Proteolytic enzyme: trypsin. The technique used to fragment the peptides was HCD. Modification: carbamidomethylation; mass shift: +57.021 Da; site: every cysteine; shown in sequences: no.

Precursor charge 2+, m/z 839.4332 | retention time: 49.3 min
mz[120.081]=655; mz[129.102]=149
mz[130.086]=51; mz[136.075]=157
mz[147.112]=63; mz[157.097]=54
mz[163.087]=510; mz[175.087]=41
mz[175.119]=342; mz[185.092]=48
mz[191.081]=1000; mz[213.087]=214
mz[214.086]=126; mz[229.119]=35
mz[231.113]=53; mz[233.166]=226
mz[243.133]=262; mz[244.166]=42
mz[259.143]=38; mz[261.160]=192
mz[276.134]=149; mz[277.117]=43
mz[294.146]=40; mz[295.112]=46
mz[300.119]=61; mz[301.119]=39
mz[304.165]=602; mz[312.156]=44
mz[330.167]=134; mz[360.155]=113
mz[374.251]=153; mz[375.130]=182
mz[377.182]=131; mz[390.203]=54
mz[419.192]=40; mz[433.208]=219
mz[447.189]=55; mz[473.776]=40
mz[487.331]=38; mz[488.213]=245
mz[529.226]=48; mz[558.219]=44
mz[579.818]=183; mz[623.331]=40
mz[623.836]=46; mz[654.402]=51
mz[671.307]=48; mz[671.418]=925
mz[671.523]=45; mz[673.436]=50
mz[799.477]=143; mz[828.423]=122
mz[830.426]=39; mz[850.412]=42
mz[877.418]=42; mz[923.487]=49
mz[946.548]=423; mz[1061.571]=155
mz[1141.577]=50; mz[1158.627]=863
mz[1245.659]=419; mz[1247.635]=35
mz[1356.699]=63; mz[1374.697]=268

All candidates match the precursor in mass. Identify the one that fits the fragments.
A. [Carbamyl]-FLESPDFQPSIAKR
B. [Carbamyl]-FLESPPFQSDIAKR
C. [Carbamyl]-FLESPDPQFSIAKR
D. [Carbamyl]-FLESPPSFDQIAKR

Candidate A: [Carbamyl]-FLESPDFQPSIAKR.

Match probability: 99%
Assigned peaks:
imm(F) 120.081
SP-CO internal 157.097
a1+ 163.087
y1+ 175.119
SP internal 185.092
b1+ 191.081
PD internal 213.087
LE internal 243.133
FQ internal 276.134
SPD internal 300.119
b2+ 304.165
LES-H2O internal 312.156
LES internal 330.167
PDF internal 360.155
y3+ 374.251
b3+ 433.208
SPDF internal 447.189
y8++ 473.776
y4+ 487.331
PDFQ internal 488.213
y10++ 579.818
y11++ 623.331
y11++ M+1 623.836
y6+ 671.418
y7+ 799.477
prec-H2O++ 830.426
y8+ 946.548
y9+ 1061.571
y10+ 1158.627
y11+ 1245.659
y12-H2O+ 1356.699
y12+ 1374.697